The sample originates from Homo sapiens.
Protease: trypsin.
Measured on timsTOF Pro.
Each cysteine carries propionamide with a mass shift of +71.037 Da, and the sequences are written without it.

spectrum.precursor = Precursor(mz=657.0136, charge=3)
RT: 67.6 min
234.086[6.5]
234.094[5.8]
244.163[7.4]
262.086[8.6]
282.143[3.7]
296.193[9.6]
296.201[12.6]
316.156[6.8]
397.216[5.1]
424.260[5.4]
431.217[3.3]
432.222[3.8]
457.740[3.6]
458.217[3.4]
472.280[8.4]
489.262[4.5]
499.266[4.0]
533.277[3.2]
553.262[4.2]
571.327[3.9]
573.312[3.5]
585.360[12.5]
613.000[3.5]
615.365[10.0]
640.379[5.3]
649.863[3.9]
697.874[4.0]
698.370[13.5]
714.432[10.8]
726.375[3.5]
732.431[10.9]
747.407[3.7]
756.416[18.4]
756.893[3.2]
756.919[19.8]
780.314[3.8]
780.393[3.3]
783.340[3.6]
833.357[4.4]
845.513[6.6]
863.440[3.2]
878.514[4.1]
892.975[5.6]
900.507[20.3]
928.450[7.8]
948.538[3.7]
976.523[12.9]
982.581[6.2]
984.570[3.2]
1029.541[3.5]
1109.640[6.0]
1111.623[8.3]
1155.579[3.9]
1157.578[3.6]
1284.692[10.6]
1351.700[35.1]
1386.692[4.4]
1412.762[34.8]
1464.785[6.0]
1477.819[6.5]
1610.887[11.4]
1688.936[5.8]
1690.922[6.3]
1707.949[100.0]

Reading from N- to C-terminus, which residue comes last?
Residue: lysine (K).

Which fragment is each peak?
y(2) +PK = 244.16 | y(4) +DL = 472.28 | y(5) +L = 585.36 | y(6) +F = 732.43 | y(7) +L = 845.51 | y(8) +H = 982.58 | y(11) +SSQ = 1284.69 | y(12) +Q = 1412.76 | y(13)(2+) +V = 756.42 | y(14) +V = 1610.89 | y(15) +P = 1707.95 | b(2) +SC = 262.09 | b(15)(2+) = 863.44 | y(6)-18 = 714.43 | y(12)-18(2+) = 697.87 | y(12)-17(2+) = 698.37 | y(13)-18(2+) = 747.41 | y(15)-17 = 1690.92 | a(2) = 234.09 | y(13)(2+)+i = 756.92

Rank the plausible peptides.
  SCPVVQSSQHLFLDLPK [almost certain]

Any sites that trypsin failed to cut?
It has none.

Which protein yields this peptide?
Methionine--tRNA ligase, cytoplasmic (MARS1, P56192), residues 440 to 456.

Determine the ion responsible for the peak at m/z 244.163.
m/z 244.163 is due to y(2), that is, the last 2 residues (PK), charge 1+.